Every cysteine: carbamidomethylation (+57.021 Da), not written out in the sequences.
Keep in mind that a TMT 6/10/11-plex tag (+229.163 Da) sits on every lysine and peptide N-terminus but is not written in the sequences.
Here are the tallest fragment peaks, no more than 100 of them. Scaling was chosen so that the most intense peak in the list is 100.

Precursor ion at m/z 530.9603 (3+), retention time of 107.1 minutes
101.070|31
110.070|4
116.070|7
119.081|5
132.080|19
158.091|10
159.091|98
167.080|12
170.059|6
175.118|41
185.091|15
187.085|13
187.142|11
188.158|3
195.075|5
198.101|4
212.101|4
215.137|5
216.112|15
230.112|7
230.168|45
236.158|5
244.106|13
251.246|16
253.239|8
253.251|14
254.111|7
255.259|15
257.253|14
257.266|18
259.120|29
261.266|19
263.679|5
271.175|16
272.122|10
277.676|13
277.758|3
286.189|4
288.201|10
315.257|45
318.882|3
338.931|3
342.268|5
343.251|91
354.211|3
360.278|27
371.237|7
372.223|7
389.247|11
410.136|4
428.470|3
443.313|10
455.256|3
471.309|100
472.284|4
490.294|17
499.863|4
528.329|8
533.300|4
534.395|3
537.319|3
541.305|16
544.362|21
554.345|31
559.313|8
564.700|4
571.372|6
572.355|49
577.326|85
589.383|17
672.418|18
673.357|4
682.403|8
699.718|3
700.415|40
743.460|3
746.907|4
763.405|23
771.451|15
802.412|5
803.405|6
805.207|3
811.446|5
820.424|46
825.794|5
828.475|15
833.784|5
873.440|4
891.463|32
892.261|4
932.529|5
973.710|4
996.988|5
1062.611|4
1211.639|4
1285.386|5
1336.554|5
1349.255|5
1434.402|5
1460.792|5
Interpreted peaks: Imm-Q (101.070), y1-NH3 (158.091), Imm-W (159.091), y1 (175.118), int(TL-CO) (187.142), int(QT-H2O) (212.101), int(TL) (215.137), int(GW-CO) (216.112), int(QT) (230.112), tag ion (230.168), int(GW) (244.106), y2-NH3 (271.175), y2 (288.201), a1 (315.257), b1 (343.251), y3-H2O (371.237), y3-NH3 (372.223), y3 (389.247), a2 (443.313), b2 (471.309), y4-H2O (472.284), y4 (490.294), a3 (544.362), b3-H2O (554.345), y5-H2O (559.313), b3 (572.355), y5 (577.326), a4 (672.418), b4-H2O (682.403), b4 (700.415), a5 (743.460), y6 (763.405), b5 (771.451), y7-H2O (802.412), y7-NH3 (803.405), b6-NH3 (811.446), y7 (820.424), b6 (828.475), y8 (891.463)
Interpretation: IQTQAGWSTTLR [0.99]
Modified residues: only the fixed ones
Formula: C67[13C]4H116N19[15N]O21
Matched intensity: 68%
Bonds covered: 11 of 11
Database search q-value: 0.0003
Protein match: Solute carrier family 25 (Mitochondrial phosphate transporter), member 3 (MGAL_10B006256, A0A8B6FIW7)
Position in protein: 216-227
Residues the ladder does not order: none

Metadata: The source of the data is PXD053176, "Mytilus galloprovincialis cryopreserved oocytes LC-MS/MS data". Source organism: Mytilus galloprovincialis. Recorded for this sample: material: oocytes; multiplexed conditions: seawater control, DMSO 1.5 M, ethylene glycol 1.5 M, each cryoprotectant with flash freezing or monitored slow freezing; fraction: 7. Digestion: trypsin. Acquisition was done on LTQ Orbitrap Elite.